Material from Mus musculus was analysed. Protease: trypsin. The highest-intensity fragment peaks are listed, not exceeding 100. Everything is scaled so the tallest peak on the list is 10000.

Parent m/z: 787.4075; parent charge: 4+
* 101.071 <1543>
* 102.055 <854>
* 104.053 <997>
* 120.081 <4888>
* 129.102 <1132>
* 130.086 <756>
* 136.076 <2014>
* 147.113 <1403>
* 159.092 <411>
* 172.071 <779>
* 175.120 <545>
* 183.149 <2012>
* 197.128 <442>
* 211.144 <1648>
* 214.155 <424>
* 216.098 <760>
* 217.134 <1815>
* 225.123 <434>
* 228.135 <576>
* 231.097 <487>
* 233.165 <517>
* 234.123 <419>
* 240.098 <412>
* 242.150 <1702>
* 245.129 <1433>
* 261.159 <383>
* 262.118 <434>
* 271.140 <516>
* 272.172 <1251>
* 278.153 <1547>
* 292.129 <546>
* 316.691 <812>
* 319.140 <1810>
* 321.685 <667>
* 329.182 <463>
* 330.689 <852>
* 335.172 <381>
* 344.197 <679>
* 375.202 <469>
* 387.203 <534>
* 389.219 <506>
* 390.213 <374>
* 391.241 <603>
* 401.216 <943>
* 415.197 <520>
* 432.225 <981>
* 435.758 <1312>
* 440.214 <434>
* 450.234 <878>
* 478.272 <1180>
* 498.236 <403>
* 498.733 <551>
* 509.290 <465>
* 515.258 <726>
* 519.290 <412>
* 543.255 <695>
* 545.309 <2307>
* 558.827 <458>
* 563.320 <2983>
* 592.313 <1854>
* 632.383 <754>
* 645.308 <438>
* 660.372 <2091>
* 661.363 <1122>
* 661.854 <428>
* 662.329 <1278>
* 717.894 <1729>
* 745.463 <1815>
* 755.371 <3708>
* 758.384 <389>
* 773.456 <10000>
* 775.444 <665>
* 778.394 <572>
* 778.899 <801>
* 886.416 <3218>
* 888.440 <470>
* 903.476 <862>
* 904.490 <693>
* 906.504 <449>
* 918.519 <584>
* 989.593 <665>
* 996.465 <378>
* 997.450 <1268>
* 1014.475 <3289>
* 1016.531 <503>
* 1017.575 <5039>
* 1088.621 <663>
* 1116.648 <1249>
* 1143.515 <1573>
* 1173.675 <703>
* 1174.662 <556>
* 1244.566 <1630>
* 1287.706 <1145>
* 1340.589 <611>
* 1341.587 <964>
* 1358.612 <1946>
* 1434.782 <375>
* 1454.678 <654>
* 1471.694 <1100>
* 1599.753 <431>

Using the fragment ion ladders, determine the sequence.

Precursor: m/z 787.4075; charge: 4+; neutral mass: 3145.601 Da.

y series from the C-terminal end, starting value H2O + H+ (19.018):
y1 147.113: +128.095 = K
y2 278.153: +131.040 = M
y3 391.241: +113.088 = L/I
y4 478.272: +87.031 = S
y5 592.313: +114.041 = N
y6 755.371: +163.058 = Y
y7 886.416: +131.045 = M
y8 1014.475: +128.059 = Q
y9 1143.515: +129.040 = E
y10 1244.566: +101.051 = T
y11 1358.612: +114.046 = N
y12 1471.694: +113.082 = L/I
y13 1599.753: +128.059 = Q
Remaining mass between the last y ion and MH+: 1546.86 = an unresolved gap

b ions, from the N-terminus, starting at a proton (1.007):
b2 211.144: +210.137 = possibly L/I + P (order not shown)
b? 563.320: +352.176 = an unresolved gap
b? 660.372: +97.052 = P
b? 773.456: +113.084 = L/I
b? 1017.575: +244.119 = possibly F + P, or L/I + M (order not shown)
b? 1116.648: +99.073 = V
b? 1173.675: +57.027 = G
b? 1287.706: +114.031 = N
b? 1434.782: +147.076 = F

b 1434.782 plus y 1599.753 differs from the neutral mass plus two protons by 113.08 = L/I

What the steps support is <gap 210.137><gap 352.176>PL<gap 244.119>VGNFLQLNTEQMYNSLMK; they leave the rest open. L stands for leucine or isoleucine, which have the same mass.

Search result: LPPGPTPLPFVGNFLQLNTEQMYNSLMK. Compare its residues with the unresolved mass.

Gap 210.137 -> LP (210.137)
Gap 352.176 -> PGPT (352.175)
Gap 244.119 -> PF (244.121)
The peptide's calculated mass is 3145.598 Da.

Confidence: fairly confident, 90%
Next best: PLPGPTPLPFVGNFLQLNTEQMYNSLMK - doubtful, 10%
Interpreted peaks (best match): 147.11 (y1), 278.15 (y2), 391.24 (y3), 478.27 (y4), 592.31 (y5), 755.37 (y6), 886.42 (y7), 1014.48 (y8), 1143.52 (y9), 1244.57 (y10), 1358.61 (y11), 1471.69 (y12), 1599.75 (y13), 211.14 (b2), 563.32 (b6), 660.37 (b7), 773.46 (b8), 1017.58 (b10), 1116.65 (b11), 1173.68 (b12), 1287.71 (b13), 1434.78 (b14), 129.10 (y1-H2O), 130.09 (y1-NH3), 996.47 (y8-H2O), 997.45 (y8-NH3), 498.73 (y8-H2O++), 1340.59 (y11-H2O), 1341.59 (y11-NH3), 1454.68 (y12-NH3), 545.31 (b6-H2O), 183.15 (a2), 745.46 (a8), 172.07 (int GN), 214.16 (int LQ-CO), 216.10 (int NT), 217.13 (int PF-CO), 228.14 (int LN), 231.10 (int TE), 233.17 (int FL-CO), 234.12 (int NF-CO), 242.15 (int LQ), 245.13 (int PF), 261.16 (int FL), 262.12 (int NF), 271.14 (int VGN), 319.14 (int GNF), 329.18 (int LNT), 344.20 (int PFV), 375.20 (int NFL), 389.22 (int FLQ), 401.22 (int PFVG), 432.23 (int GNFL), 450.23 (int PPGPT), 515.26 (int PFVGN), 662.33 (int PFVGNF), 101.07 (Q immonium), 102.06 (E immonium), 104.05 (M immonium), 120.08 (F immonium), 136.08 (Y immonium)